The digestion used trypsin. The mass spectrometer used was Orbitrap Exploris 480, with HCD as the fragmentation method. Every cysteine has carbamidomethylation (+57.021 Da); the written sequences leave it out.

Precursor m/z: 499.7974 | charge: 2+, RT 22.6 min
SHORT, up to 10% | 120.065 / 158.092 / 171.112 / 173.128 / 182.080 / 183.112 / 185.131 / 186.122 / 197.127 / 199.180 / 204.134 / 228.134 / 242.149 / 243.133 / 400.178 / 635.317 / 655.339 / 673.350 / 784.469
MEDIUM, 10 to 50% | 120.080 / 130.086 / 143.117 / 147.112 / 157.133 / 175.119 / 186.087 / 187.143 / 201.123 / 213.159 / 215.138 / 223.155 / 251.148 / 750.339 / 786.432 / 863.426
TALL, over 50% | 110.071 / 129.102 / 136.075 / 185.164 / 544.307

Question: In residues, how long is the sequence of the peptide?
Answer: The peptide is 10 residues long.

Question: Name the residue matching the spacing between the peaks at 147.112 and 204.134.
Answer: The spacing of 57.022 matches glycine (G), whose residue mass is 57.021.

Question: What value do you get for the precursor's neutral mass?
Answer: Mass (neutral) 997.580 Da, computed as (m/z − 1.00728) × 2.

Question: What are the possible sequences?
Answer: IVIEPSGVGK, 99%

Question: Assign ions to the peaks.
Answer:
  147.11 y1
  204.13 y2
  544.31 y6
  673.35 y7
  786.43 y8
  213.16 b2
  129.10 y1-H2O
  130.09 y1-NH3
  186.12 y2-H2O
  655.34 y7-H2O
  185.16 a2

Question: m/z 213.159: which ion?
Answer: The peak at m/z 213.159 belongs to b2, i.e. the first 2 residues (IV), charge 1+.

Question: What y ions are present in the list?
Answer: y1, y2, y6, y7 and y8.